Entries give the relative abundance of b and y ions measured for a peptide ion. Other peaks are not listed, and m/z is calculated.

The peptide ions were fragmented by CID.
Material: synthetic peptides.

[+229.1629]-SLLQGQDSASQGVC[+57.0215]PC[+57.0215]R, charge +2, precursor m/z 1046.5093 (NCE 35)
317.202,100 b1 / 430.286,190 b2 /
432.202,100 y3 / 517.729,10 y9 2+ /
543.370,280 b3 / 561.245,30 y10 2+ /
592.233,190 y4 / 618.758,110 y11 2+ /
671.429,340 b4 / 682.788,10 y12 2+ /
691.301,30 y5 / 711.298,20 y13 2+ /
728.450,80 b5 / 748.323,150 y6 /
831.870,20 y15 2+ / 856.509,150 b6 /
876.381,100 y7 / 963.414,210 y8 /
971.536,809 b7 / 1034.451,30 y9 /
1058.568,60 b8 / 1121.483,999 y10 /
1129.605,120 b9 / 1216.637,70 b10 /
1236.510,120 y11 / 1344.696,100 b11 /
1364.568,40 y12 / 1401.717,60 b12 /
1421.590,260 y13 / 1500.786,110 b13 /
1549.648,70 y14 / 1660.816,90 b14 /
1662.732,140 y15 / 1775.816,50 y16 /
1917.900,40 b16

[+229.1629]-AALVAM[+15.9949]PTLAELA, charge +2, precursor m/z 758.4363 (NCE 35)
301.207,79 b1 / 332.182,23 y3 /
403.219,11 y4 / 485.328,34 b3 /
516.303,23 y5 / 584.397,79 b4 /
617.350,23 y6 / 655.434,91 b5 /
714.403,999 y7 / 802.469,363 b6 /
861.439,34 y8 / 932.476,57 y9 /
1000.570,34 b8 / 1031.544,23 y10 /
1113.654,114 b9 / 1184.691,57 b10 /
1215.665,45 y12 / 1313.734,57 b11

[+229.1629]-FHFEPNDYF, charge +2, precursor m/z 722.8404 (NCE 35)
329.150,30 y2 / 377.239,10 b1 /
444.177,70 y3 / 501.256,50 b6 2+ /
514.298,60 b2 / 558.769,999 b7 2+ /
640.301,529 b8 2+ / 655.272,310 y5 /
661.366,110 b3 / 784.315,20 y6 /
790.409,629 b4 / 931.383,20 y7 /
1001.504,20 b6 / 1116.531,60 b7

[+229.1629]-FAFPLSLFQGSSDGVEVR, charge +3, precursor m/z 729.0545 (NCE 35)
274.187,118 y2 / 377.239,39 b1 /
403.230,392 y3 / 448.276,78 b2 /
502.298,59 y4 / 517.249,39 y10 2+ /
559.320,118 y5 / 590.783,137 y11 2+ /
595.344,999 b3 / 647.325,20 y12 2+ /
674.347,176 y6 / 690.841,59 y13 2+ /
692.397,118 b4 / 747.383,59 y14 2+ /
761.379,157 y7 / 805.481,118 b5 /
848.411,137 y8 / 869.444,59 y16 2+ /
892.513,823 b6 / 905.432,392 y9 /
1005.597,470 b7 / 1033.491,78 y10 /
1152.666,118 b8 / 1180.559,39 y11 /
1280.724,59 b9

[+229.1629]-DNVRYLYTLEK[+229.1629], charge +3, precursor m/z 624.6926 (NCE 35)
345.197,413 b1 / 357.708,551 b4 2+ /
360.229,69 y4 2+ / 376.276,758 y1 /
439.240,172 b5 2+ / 459.240,207 b2 /
495.782,241 b6 2+ / 505.318,999 y2 /
558.308,207 b3 / 577.314,517 b7 2+ /
627.838,69 b8 2+ / 657.885,69 y8 2+ /
684.380,276 b9 2+ / 719.450,827 y4 /
748.901,448 b10 2+ / 764.440,861 y10 2+ /
882.513,413 y5 / 990.557,69 b6 /
995.597,138 y6 / 1153.620,69 b7 /
1158.661,172 y7 / 1367.752,34 b9 /
1496.795,69 b10

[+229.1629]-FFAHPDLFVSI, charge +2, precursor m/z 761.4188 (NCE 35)
472.745,180 b6 2+ / 529.287,330 b7 2+ /
573.303,10 y10 2+ / 595.344,40 b3 /
602.821,999 b8 2+ / 652.355,919 b9 2+ /
695.871,300 b10 2+ / 732.403,270 b4 /
790.435,90 y7 / 944.483,30 b6 /
1057.567,30 b7 / 1204.635,20 b8

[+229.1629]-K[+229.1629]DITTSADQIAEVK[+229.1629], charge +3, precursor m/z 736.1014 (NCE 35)
351.731,120 b2 2+ / 376.276,250 y1 /
408.273,20 b3 2+ / 458.787,40 y6 2+ /
475.344,200 y2 / 509.321,60 b5 2+ /
516.300,10 y7 2+ / 552.837,80 b6 2+ /
587.428,20 b1 / 588.355,90 b7 2+ /
595.335,20 y9 2+ / 604.387,230 y3 /
645.859,839 y10 2+ / 675.424,539 y4 /
696.383,160 y11 2+ / 702.455,110 b2 /
709.898,999 b9 2+ / 752.925,70 y12 2+ /
766.440,539 b10 2+ / 788.508,150 y5 /
801.959,320 b11 2+ / 810.438,10 y13 2+ /
815.539,30 b3 / 866.480,410 b12 2+ /
916.014,140 b13 2+ / 916.567,280 y6 /
1017.634,70 b5 / 1031.593,50 y7 /
1102.631,10 y8 / 1104.667,10 b6 /
1175.704,10 b7 / 1189.663,10 y9 /
1290.710,30 y10

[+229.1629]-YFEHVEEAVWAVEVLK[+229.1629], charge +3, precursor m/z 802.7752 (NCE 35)
376.276,380 y1 / 489.360,350 y2 /
517.761,10 b6 2+ / 582.282,40 b7 2+ /
588.428,190 y3 / 617.801,260 b8 2+ /
667.335,400 b9 2+ / 669.345,30 b3 /
717.471,220 y4 / 751.427,20 y11 2+ /
760.375,370 b10 2+ / 795.893,90 b11 2+ /
816.539,140 y5 / 845.427,340 b12 2+ /
869.490,10 y13 2+ / 887.576,80 y6 /
905.472,20 b5 / 909.949,739 b13 2+ /
959.483,999 b14 2+ / 1016.025,809 b15 2+ /
1073.656,70 y7 / 1163.557,10 b7 /
1172.724,10 y8 / 1234.594,10 b8 /
1333.663,40 b9

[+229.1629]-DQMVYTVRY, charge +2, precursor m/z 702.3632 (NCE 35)
338.182,30 y2 / 345.197,360 b1 /
437.251,40 y3 / 473.256,180 b2 /
538.298,130 y4 / 604.296,559 b3 /
611.826,999 b8 2+ / 703.365,20 b4 /
800.430,140 y6 / 866.428,320 b5 /
931.471,140 y7 / 967.476,230 b6 /
1059.529,440 y8 / 1066.544,120 b7

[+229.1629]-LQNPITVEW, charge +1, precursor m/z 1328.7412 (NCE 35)
471.313,110 b2 / 585.356,340 b3 /
682.409,120 b4 / 744.393,30 y6 /
795.493,330 b5 / 896.540,460 b6 /
995.609,519 b7 / 1124.651,999 b8

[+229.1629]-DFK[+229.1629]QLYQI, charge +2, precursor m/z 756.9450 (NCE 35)
345.197,100 b1 / 489.295,130 b4 2+ /
492.266,10 b2 / 545.837,250 b5 2+ /
627.368,579 b6 2+ / 691.398,999 b7 2+ /
849.523,30 b3 / 977.582,30 b4 /
1021.624,30 y6 / 1090.666,50 b5 /
1168.693,80 y7 / 1253.729,60 b6

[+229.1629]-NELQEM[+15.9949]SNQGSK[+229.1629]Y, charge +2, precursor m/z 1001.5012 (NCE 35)
473.256,500 b2 / 586.340,250 b3 /
683.393,500 y4 / 714.398,500 b4 /
843.441,749 b5 / 910.964,999 b12 2+ /
925.494,250 y6 / 1012.526,250 y7

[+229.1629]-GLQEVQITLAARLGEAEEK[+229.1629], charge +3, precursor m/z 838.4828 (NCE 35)
287.192,60 b1 / 376.276,999 y1 /
400.276,140 b2 / 417.724,20 y5 2+ /
505.318,320 y2 / 528.334,140 b3 /
580.827,40 y8 2+ / 616.346,100 y9 2+ /
634.361,140 y3 / 651.864,80 y10 2+ /
657.377,440 b4 / 705.398,559 y4 /
708.406,120 y11 2+ / 755.451,320 b12 2+ /
756.445,380 b5 / 758.930,180 y12 2+ /
811.993,260 b13 2+ / 815.472,519 y13 2+ /
840.504,40 b14 2+ / 879.502,240 y14 2+ /
884.504,300 b6 / 891.462,440 y6 /
905.025,380 b15 2+ / 929.036,300 y15 2+ /
940.544,140 b16 2+ / 993.557,180 y16 2+ /
997.588,200 b7 / 1004.546,519 y7 /
1057.586,340 y17 2+ / 1069.586,539 b18 2+ /
1098.636,100 b8 / 1114.128,240 y18 2+ /
1160.647,60 y8 / 1211.720,60 b9 /
1231.684,20 y9 / 1282.757,80 b10 /
1302.721,60 y10 / 1353.794,80 b11 /
1516.853,60 y12 / 1629.937,20 y13